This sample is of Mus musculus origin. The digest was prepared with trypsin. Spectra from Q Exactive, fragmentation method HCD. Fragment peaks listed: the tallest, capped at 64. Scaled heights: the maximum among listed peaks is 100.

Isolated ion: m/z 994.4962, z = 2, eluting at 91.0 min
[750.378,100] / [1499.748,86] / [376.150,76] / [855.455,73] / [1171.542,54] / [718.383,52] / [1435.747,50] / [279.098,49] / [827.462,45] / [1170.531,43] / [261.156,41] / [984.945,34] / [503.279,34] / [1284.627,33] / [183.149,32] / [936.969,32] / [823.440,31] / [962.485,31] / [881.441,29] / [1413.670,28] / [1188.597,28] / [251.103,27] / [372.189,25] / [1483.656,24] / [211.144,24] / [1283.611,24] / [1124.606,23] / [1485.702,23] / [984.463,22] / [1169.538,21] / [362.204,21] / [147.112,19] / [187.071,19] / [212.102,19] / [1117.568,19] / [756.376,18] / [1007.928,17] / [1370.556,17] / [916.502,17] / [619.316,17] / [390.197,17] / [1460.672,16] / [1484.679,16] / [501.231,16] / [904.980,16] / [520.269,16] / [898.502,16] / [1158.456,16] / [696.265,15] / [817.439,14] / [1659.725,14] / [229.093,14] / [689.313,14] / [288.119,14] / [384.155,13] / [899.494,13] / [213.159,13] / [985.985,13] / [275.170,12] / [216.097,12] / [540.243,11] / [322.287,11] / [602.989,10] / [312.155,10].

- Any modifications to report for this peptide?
  Yes, as follows: oxidation on M12.

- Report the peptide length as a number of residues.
  Length: 18 residues.

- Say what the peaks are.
  147.112: y1, 275.170: y2, 362.204: y3, 520.269: y5, 881.441: y8, 1117.568: y10, 1188.597: y11, 1499.748: y14, 750.378: y14^2+, 855.455: y16^2+, 936.969: y17^2+, 279.098: b2, 376.150: b3, 817.439: y8-CH4SO, 916.502: y9-CH4SO, 962.485: y9-H2O, 1124.606: y11-CH4SO, 1435.747: y14-CH4SO, 718.383: y14-CH4SO^2+, 904.980: y17-CH4SO^2+, 251.103: a2, 985.985: prec-NH3^2+, 312.155: internal PDV, 619.316: internal PDVAHV

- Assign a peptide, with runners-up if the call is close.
  DYPLPDVAHVTM[Oxidation]LSASQK [99%]

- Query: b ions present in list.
  b2 and b3.

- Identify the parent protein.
  Cytochrome c oxidase subunit 4 isoform 1, mitochondrial (Cox4i1, P19783), residues 43 to 60.

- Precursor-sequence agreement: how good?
  Referenced to the computed m/z of 994.4933, the error is +2.9 ppm.